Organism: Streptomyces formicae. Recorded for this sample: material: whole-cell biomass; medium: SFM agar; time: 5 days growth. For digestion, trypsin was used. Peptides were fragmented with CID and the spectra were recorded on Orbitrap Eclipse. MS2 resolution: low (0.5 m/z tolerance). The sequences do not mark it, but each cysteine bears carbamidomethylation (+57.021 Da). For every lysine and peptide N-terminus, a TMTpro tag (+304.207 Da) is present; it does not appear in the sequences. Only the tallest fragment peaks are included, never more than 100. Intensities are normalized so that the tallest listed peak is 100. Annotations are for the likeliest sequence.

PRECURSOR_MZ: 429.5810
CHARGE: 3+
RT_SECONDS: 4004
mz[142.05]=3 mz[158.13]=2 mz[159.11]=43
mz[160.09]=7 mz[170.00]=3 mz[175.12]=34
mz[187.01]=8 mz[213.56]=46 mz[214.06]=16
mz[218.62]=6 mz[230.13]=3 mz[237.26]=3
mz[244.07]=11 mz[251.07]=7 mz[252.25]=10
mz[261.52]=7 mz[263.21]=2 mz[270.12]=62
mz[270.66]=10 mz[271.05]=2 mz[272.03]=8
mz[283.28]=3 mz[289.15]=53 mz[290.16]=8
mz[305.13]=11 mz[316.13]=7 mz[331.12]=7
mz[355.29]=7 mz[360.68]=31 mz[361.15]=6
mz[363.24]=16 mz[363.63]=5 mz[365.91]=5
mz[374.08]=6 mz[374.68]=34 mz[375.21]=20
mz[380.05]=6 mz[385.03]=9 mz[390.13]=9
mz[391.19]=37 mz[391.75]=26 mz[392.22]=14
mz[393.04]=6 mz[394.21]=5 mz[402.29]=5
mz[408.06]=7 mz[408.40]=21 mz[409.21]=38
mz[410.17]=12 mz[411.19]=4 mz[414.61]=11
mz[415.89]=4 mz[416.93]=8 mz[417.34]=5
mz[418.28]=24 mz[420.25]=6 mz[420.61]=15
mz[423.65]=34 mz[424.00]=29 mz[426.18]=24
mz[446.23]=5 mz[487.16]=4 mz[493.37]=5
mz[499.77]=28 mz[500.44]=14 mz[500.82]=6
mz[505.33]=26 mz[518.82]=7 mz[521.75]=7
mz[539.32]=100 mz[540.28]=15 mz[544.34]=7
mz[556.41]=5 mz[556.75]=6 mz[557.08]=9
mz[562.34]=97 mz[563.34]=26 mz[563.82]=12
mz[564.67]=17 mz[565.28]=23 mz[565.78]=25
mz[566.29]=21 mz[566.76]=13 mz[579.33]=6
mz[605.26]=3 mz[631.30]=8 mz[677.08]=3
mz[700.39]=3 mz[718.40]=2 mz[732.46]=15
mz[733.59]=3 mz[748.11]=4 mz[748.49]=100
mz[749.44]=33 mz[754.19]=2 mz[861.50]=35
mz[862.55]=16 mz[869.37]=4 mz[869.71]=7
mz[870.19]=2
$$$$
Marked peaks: 175.12 y1, 289.15 y2, 426.18 y3, 213.56 y3^2+, 539.32 y4, 270.12 y4^2+, 363.24 y5^2+, 391.75 y6^2+, 869.37 y7, 418.28 b1, 505.33 b2, 562.34 b3, 748.49 b4, 374.68 b4^2+, 861.50 b5, 499.77 b6^2+, 557.08 b7^2+, 158.13 y1-NH3, 409.21 y3-NH3, 544.34 b3-H2O, 423.65 p-H2O^3+, 159.11 imm. W, 410.17 y3-NH3 13C, 540.28 y4 13C, 563.34 b3 13C, 749.44 b4 13C, 862.55 b5 13C
Call: LSGWLHNR (0.99)
Modified residues: only the fixed ones
Elemental formula: C52[13C]7H92N16[15N]2O14
Intensity explained: 59%
Bond coverage: 7 of 7
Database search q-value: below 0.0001
Protein's organism: Streptomyces formicae
Observed mass: 1285.721 Da
Order taken from the database: none